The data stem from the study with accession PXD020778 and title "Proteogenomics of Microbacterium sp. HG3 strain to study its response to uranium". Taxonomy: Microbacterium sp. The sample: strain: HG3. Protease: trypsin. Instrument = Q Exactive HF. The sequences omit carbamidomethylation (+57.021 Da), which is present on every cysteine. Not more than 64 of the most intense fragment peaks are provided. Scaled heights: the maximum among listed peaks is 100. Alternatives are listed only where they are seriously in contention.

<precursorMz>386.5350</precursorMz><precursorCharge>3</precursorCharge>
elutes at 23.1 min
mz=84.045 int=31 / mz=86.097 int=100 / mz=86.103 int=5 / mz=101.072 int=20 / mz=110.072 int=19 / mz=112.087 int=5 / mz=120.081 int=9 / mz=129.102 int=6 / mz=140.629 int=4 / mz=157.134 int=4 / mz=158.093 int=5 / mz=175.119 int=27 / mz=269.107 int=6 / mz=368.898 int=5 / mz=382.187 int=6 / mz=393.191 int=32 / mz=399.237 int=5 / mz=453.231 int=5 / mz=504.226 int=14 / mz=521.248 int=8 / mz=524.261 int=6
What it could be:
* LMHAALQSMR	confident, 99%
Monoisotopic mass: 1156.5845 Da; Precursor mass error: -1.2 ppm; Matched intensity: 88%; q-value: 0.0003; Residues whose order the peaks leave open: L1-H3, S8-M9
Annotation: 84.045 imm Q-NH3; 86.097 imm L/I; 101.072 imm Q; 110.072 imm H; 112.087 imm R-NH3; 158.093 y1-NH3; 175.119 y1; 269.107 internal-MH; 382.187 b3; 393.191 y3; 453.231 b4; 504.226 y4-NH3; 521.248 y4; 524.261 b5